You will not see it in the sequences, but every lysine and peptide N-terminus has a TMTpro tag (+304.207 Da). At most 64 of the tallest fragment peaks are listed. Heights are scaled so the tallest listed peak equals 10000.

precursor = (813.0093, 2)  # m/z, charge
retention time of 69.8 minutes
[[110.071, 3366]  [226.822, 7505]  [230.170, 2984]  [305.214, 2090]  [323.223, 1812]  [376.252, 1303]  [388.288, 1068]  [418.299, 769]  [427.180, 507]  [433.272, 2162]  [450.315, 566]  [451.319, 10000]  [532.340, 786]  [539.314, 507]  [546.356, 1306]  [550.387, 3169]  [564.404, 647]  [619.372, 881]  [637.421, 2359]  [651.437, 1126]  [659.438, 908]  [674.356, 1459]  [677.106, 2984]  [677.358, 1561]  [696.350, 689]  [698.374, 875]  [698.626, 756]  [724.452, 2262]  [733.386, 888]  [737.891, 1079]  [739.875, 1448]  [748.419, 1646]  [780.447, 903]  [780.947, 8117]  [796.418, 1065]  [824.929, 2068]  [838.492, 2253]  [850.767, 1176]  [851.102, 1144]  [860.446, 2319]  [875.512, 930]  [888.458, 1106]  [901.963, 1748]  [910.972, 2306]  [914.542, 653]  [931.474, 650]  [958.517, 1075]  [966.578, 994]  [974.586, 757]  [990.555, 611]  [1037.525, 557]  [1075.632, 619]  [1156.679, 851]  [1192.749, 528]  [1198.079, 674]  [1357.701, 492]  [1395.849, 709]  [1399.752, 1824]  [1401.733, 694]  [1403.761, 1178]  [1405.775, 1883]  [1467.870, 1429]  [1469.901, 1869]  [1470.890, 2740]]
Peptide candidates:
1) QLISEVTVK, probability 99%
Modifications: only the fixed ones; Calculated monoisotopic mass: 1624.0057 Da; Intensity explained: 24%; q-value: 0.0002; Organism: Bdellovibrio bacteriovorus; Residues whose order the peaks leave open: S4-E5
Fragment matches: 451.319: y1, 550.387: y2, 651.437: y3, 966.578: y6, 1192.749: y8, 433.272: b1, 546.356: b2, 659.438: b3, 875.512: b5, 974.586: b6, 1075.632: b7, 1156.679: b8-H2O, 305.214: whole tag

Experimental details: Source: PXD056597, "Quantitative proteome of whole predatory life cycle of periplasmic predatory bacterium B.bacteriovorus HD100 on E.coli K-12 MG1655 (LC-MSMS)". The origin of the sample is Bdellovibrio bacteriovorus HD100. Recorded for this sample: strain: HD100 and K-12 MG1655; material: cell pellet; genotype: wild type; medium: Ca/HEPES buffer. The peptides result from digestion with trypsin. MS instrument: Orbitrap Fusion Lumos.